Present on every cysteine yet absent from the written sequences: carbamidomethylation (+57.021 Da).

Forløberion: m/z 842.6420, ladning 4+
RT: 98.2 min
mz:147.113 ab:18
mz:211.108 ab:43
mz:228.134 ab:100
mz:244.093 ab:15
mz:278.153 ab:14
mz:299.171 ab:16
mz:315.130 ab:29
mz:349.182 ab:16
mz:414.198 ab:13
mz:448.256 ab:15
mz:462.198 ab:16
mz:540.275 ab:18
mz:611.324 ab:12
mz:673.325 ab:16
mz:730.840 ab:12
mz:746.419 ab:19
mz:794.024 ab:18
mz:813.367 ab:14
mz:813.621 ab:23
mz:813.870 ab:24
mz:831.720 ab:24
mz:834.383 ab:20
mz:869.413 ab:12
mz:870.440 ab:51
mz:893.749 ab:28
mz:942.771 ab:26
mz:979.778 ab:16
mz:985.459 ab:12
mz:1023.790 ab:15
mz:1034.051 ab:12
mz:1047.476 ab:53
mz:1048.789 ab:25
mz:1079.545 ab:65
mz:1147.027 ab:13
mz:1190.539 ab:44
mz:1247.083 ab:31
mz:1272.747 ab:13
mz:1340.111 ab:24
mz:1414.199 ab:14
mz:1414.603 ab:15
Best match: VQADQFWLSFEGRPMDDEHPLEEYGLMK
Assignment confidence: 0.99
PTMs: none | Matched intensity: 73% | Cleavages seen: 16 of 27 | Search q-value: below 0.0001 | Taxon: Bos taurus | Precursor neutral mass: 3366.539 Da | Residues the ladder does not order: V1-Q2, F10-D16, E18-H19, P20-L21, G25-L26
Ion assignments:
mz:147.113 ab:18 <y1>
mz:211.108 ab:43 <b2-17>
mz:228.134 ab:100 <b2>
mz:244.093 ab:15 <DQ internal>
mz:278.153 ab:14 <y2>
mz:299.171 ab:16 <b3>
mz:315.130 ab:29 <QAD internal>
mz:349.182 ab:16 <n/a>
mz:414.198 ab:13 <b4>
mz:448.256 ab:15 <y4>
mz:462.198 ab:16 <ADQF internal>
mz:540.275 ab:18 <y9^2>
mz:611.324 ab:12 <y5>
mz:673.325 ab:16 <y11^2>
mz:730.840 ab:12 <y12^2>
mz:746.419 ab:19 <n/a>
mz:794.024 ab:18 <y20^3>
mz:813.367 ab:14 <n/a>
mz:813.621 ab:23 <n/a>
mz:813.870 ab:24 <n/a>
mz:831.720 ab:24 <y21^3>
mz:834.383 ab:20 <n/a>
mz:869.413 ab:12 <y7>
mz:870.440 ab:51 <n/a>
mz:893.749 ab:28 <y22^3>
mz:942.771 ab:26 <y23^3>
mz:979.778 ab:16 <n/a>
mz:985.459 ab:12 <y24^3>
mz:1023.790 ab:15 <y25^3>
mz:1034.051 ab:12 <n/a>
mz:1047.476 ab:53 <y26^3>
mz:1048.789 ab:25 <n/a>
mz:1079.545 ab:65 <y9>
mz:1147.027 ab:13 <y19^2>
mz:1190.539 ab:44 <y20^2>
mz:1247.083 ab:31 <y21^2>
mz:1272.747 ab:13 <n/a>
mz:1340.111 ab:24 <y22^2>
mz:1414.199 ab:14 <n/a>
mz:1414.603 ab:15 <n/a>

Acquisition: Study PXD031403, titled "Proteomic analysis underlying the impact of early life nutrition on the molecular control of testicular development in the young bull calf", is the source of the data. The sample comes from Bos taurus. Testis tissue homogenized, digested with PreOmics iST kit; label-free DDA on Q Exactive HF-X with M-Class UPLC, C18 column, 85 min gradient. The sample: material: testes parenchyma. The proteins had been digested by trypsin. Acquired with HCD fragmentation.